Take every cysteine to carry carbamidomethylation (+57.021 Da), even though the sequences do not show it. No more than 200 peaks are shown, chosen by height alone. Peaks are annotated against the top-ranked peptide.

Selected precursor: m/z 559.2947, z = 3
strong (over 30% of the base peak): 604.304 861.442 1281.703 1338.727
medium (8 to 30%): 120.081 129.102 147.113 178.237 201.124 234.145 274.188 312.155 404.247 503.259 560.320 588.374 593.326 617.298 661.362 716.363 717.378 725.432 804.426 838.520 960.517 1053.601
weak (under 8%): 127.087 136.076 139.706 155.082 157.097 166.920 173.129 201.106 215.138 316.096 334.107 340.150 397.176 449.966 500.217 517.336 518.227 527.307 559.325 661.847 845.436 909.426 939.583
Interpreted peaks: 274.188: y2, 503.259: y4, 604.304: y5, 717.378: y6, 804.426: y7, 861.442: y8, 960.517: y9, 334.107: b3, 518.227: b5, 617.298: b6, 716.363: b7, 316.096: b3-H2O, 500.217: b5-H2O, 129.102: internal-VG-CO, 157.097: internal-VG, 173.129: internal-SI-CO, 201.124: internal-SI, 215.138: internal-IT
Leading candidate: EGM[+15.9949]IAVVVGSITNDVR
Assignment confidence: secure
Formula: C70H122N20O25S
Monoisotopic mass: 1674.8611 Da
Backbone bonds with an ion: 10 of 15
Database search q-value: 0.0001
Source protein: Large ribosomal subunit protein eL18 (LOC113498215, A0A7E5W030)
Position in protein: 601-616
Species: Trichoplusia ni
Measured neutral mass: 1674.862 Da
Order taken from the database: E1-M3, I4-A5, N13-D14, V15-R16

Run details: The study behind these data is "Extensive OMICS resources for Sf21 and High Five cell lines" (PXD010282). Organisms in this study: Spodoptera frugiperda and Trichoplusia ni. Conditions of this sample: strain: High Five; material: cells; extract: tryptic peptides, high pH reversed-phase prefractionated; method: MaxQuant Andromeda peak list, HCD FTMS. Peptides were produced with trypsin as the protease. The software merged each recognised isotope cluster into one peak at charge 1.